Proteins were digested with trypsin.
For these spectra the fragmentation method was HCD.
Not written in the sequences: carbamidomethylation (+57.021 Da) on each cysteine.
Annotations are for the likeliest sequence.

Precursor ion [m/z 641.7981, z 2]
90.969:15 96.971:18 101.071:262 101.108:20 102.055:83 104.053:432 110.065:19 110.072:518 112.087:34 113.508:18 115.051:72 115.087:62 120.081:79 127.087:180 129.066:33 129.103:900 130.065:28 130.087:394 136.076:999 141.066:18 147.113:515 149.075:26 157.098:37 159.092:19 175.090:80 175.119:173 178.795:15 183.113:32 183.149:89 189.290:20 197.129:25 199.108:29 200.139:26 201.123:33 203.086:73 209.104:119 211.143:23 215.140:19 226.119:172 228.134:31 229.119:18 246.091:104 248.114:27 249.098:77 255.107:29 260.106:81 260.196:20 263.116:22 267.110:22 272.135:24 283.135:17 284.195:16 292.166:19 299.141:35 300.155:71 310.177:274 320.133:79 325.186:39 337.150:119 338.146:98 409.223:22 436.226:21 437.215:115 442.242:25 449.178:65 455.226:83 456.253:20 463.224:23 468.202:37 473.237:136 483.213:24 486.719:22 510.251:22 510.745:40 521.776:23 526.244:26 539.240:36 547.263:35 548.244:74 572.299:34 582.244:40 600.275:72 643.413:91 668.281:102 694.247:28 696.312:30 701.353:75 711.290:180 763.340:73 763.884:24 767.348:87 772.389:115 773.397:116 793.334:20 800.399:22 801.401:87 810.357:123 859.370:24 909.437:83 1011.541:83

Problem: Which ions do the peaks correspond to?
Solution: 147.11 [y1], 310.18 [y2], 473.24 [y3], 701.35 [y5], 772.39 [y6], 909.44 [y7], 455.23 [y7²⁺], 115.05 [b1], 246.09 [b2], 582.24 [b5], 711.29 [b6], 810.36 [b7], 129.10 [y1-H2O], 130.09 [y1-NH3], 292.17 [y2-H2O], 510.25 [y8-H2O²⁺], 510.75 [y8-NH3²⁺], 793.33 [b7-NH3], 201.12 [internal-EV-CO], 209.10 [internal-HA], 229.12 [internal-EV], 260.11 [internal-MQ], 300.16 [internal-AEV], 320.13 [internal-HAE-H2O], 338.15 [internal-HAE], 437.22 [internal-HAEV], 468.20 [internal-MQHA], 101.07 [immonium Q], 101.11 [immonium K], 102.06 [immonium E], 104.05 [immonium M], 110.07 [immonium H], 136.08 [immonium Y], 773.40 [y6 M+1]

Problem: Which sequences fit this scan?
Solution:
1) (carb)-AMQHAEVYYK	almost certain